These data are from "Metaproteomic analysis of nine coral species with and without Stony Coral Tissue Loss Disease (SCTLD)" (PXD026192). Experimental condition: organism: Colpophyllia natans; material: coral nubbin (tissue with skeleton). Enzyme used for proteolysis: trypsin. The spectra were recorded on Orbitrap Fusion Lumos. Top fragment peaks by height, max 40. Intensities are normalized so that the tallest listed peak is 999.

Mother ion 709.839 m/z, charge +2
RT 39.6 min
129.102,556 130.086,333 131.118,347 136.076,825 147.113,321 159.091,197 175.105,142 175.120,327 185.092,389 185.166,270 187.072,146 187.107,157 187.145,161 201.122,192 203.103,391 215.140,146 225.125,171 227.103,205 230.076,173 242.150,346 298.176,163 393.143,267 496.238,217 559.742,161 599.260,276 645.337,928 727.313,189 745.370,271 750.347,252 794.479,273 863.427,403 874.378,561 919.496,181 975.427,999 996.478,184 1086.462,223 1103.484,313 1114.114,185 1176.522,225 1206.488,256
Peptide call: TTLQTFQCYGEK (confident)
Chemical formula: C62H95N15O21S
Matched intensity: 52%
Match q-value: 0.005
Measured neutral mass: 1417.663 Da
Residues the ladder does not order: Q7-C8, Y9-E11
Labelled peaks: 129.10 is y1-H2O | 130.09 is y1-NH3 | 136.08 is imm(Y) | 147.11 is y1 | 175.11 is a2 | 185.09 is b2-H2O | 187.07 is GE internal | 187.15 is TL-CO internal | 203.10 is b2 | 215.14 is TL internal | 242.15 is LQ internal | 298.18 is b3-H2O | 496.24 is y4 | 727.31 is y6 | 874.38 is y7 | 975.43 is y8 | 1086.46 is y9-NH3 | 1103.48 is y9